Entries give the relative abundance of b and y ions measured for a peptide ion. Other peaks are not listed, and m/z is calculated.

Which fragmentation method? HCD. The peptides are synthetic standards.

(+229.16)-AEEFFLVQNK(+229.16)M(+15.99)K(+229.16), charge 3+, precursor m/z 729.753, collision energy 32
301.207 (40%) (b1)
376.276 (48%) (y1)
430.250 (44%) (b2)
440.788 (16%) (y3++)
497.810 (23%) (y4++)
523.311 (18%) (y2)
559.292 (64%) (b3)
561.839 (43%) (y5++)
611.373 (24%) (y6++)
667.915 (18%) (y7++)
706.361 (65%) (b4)
741.449 (17%) (y8++)
814.984 (28%) (y9++)
832.974 (69%) (b10++)
853.429 (100%) (b5)
879.505 (23%) (y10++)
880.569 (9%) (y3)
906.492 (17%) (b11++)
944.026 (21%) (y11++)
966.513 (95%) (b6)
994.612 (21%) (y4)
1065.582 (60%) (b7)
1122.671 (23%) (y5)
1193.640 (19%) (b8)
1221.739 (7%) (y6)
1307.683 (10%) (b9)

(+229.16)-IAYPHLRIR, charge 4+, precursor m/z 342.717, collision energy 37
175.119 (19%) (y1)
279.198 (6%) (y4++)
288.203 (10%) (y2)
343.254 (100%) (b1)
347.727 (28%) (y5++)
396.254 (35%) (y6++)
414.291 (75%) (b2)
444.304 (2%) (y3)
557.388 (9%) (y4)
577.355 (4%) (b3)
694.447 (5%) (y5)

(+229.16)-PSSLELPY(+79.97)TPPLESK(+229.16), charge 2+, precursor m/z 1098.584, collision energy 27
376.276 (11%) (y1)
414.255 (6%) (b2)
463.308 (22%) (y2)
501.287 (9%) (b3)
592.350 (6%) (y3)
614.371 (14%) (b4)
743.414 (55%) (b5)
802.487 (4%) (y5)
856.498 (100%) (b6)
899.540 (40%) (y6)
1000.588 (7%) (y7)
1196.580 (3%) (b8)
1297.628 (11%) (b9)
1340.670 (51%) (y9)
1453.754 (14%) (y10)
1582.797 (3%) (y11)

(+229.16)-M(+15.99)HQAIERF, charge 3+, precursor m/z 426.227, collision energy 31
166.086 (4%) (y1)
257.636 (8%) (b2++)
282.661 (3%) (y4++)
321.665 (19%) (b3++)
322.187 (11%) (y2)
357.184 (6%) (b4++)
377.206 (26%) (b1)
382.208 (2%) (y6++)
450.738 (4%) (y7++)
451.230 (31%) (y3)
478.247 (2%) (b6++)
514.265 (40%) (b2)
564.314 (54%) (y4)
635.351 (100%) (y5)
713.360 (2%) (b4)
763.410 (24%) (y6)

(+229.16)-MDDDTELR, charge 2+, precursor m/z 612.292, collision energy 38
175.119 (63%) (y1)
288.203 (100%) (y2)
361.211 (9%) (b1)
417.246 (2%) (y3)
476.238 (14%) (b2)
518.293 (35%) (y4)
591.265 (18%) (b3)
633.320 (12%) (y5)
706.292 (25%) (b4)
748.347 (7%) (y6)
807.339 (7%) (b5)
863.374 (3%) (y7)
936.382 (19%) (b6)
1049.466 (4%) (b7)

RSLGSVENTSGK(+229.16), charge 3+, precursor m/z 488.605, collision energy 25
260.668 (12%) (y3++)
300.677 (3%) (b6++)
311.192 (4%) (y4++)
357.224 (3%) (b3)
365.198 (8%) (b7++)
368.214 (3%) (y5++)
376.276 (16%) (y1)
414.246 (2%) (b4)
422.220 (4%) (b8++)
433.297 (100%) (y2)
472.743 (35%) (b9++)
482.269 (2%) (y7++)
501.278 (16%) (b5)
520.329 (88%) (y3)
600.346 (46%) (b6)
621.377 (17%) (y4)
729.389 (53%) (b7)
735.420 (9%) (y5)
843.432 (36%) (b8)
944.480 (7%) (b9)

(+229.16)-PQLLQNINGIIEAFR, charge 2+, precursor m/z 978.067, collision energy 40
175.119 (48%) (y1)
322.187 (10%) (y2)
327.223 (6%) (b1)
393.224 (39%) (y3)
455.282 (100%) (b2)
522.267 (11%) (y4)
568.366 (68%) (b3)
635.351 (12%) (y5)
681.450 (47%) (b4)
748.435 (5%) (y6)
805.457 (15%) (y7)
809.508 (34%) (b5)
919.500 (11%) (y8)
923.551 (41%) (b6)
1032.584 (9%) (y9)
1036.635 (10%) (b7)
1146.627 (14%) (y10)
1150.678 (5%) (b8)
1207.700 (16%) (b9)
1274.685 (16%) (y11)
1387.769 (17%) (y12)
1500.853 (10%) (y13)

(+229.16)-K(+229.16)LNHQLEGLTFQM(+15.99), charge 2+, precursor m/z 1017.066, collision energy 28
166.053 (7%) (y1)
294.112 (24%) (y2)
441.180 (15%) (y3)
542.228 (11%) (y4)
587.428 (14%) (b1)
596.882 (14%) (b6++)
655.312 (2%) (y5)
661.403 (32%) (b7++)
689.914 (38%) (b8++)
700.512 (7%) (b2)
712.333 (10%) (y6)
746.456 (71%) (b9++)
796.980 (50%) (b10++)
814.555 (10%) (b3)
841.376 (5%) (y7)
870.514 (38%) (b11++)
934.543 (100%) (b12++)
951.614 (18%) (b4)
954.460 (6%) (y8)
1079.673 (15%) (b5)
1192.757 (12%) (b6)
1321.799 (20%) (b7)
1378.821 (4%) (b8)
1491.905 (10%) (b9)
1592.952 (3%) (b10)

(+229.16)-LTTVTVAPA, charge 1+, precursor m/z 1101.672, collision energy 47
187.108 (14%) (y2)
258.145 (1%) (y3)
343.254 (100%) (b1)
444.302 (87%) (b2)
545.350 (86%) (b3)
644.418 (26%) (b4)
745.466 (10%) (b5)

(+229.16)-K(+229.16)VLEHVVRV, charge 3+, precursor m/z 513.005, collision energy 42
118.086 (2%) (y1)
274.187 (11%) (y2)
294.218 (24%) (b1++)
305.195 (4%) (y5++)
343.752 (21%) (b2++)
373.256 (10%) (y3)
400.294 (19%) (b3++)
464.815 (91%) (b4++)
472.324 (8%) (y4)
533.345 (100%) (b5++)
582.879 (15%) (b6++)
587.428 (5%) (b1)
609.383 (25%) (y5)
632.413 (11%) (b7++)
686.497 (2%) (b2)
738.426 (10%) (y6)
799.581 (2%) (b3)
851.510 (14%) (y7)
928.623 (10%) (b4)
950.578 (8%) (y8)

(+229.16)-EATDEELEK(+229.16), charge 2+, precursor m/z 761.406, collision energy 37
359.213 (73%) (b1)
376.276 (81%) (y1)
430.250 (37%) (b2)
505.318 (37%) (y2)
531.298 (19%) (b3)
618.402 (43%) (y3)
646.325 (100%) (b4)
747.445 (23%) (y4)
775.367 (36%) (b5)
876.488 (52%) (y5)
904.410 (64%) (b6)
991.515 (20%) (y6)
1017.494 (32%) (b7)
1092.562 (22%) (y7)
1146.536 (39%) (b8)
1163.599 (35%) (y8)

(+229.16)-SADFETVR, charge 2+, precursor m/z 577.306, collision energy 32
175.119 (86%) (y1)
274.187 (7%) (y2)
317.202 (15%) (b1)
375.235 (27%) (y3)
388.239 (7%) (b2)
503.266 (93%) (b3)
504.278 (29%) (y4)
650.335 (32%) (b4)
651.346 (100%) (y5)
779.377 (71%) (b5)
837.410 (20%) (y7)
880.425 (58%) (b6)
979.493 (32%) (b7)

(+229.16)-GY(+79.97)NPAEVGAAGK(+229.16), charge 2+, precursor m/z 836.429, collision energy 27
287.192 (8%) (b1)
376.276 (29%) (y1)
433.297 (52%) (y2)
504.334 (35%) (y3)
530.221 (17%) (b2)
575.371 (16%) (y4)
632.393 (100%) (y5)
644.264 (67%) (b3)
731.461 (61%) (y6)
741.317 (6%) (b4)
812.354 (27%) (b5)
860.504 (24%) (y7)
931.541 (5%) (y8)
941.397 (50%) (b6)
1028.594 (36%) (y9)
1040.465 (58%) (b7)
1097.487 (10%) (b8)
1142.637 (7%) (y10)
1168.524 (16%) (b9)
1239.561 (21%) (b10)
1296.582 (6%) (b11)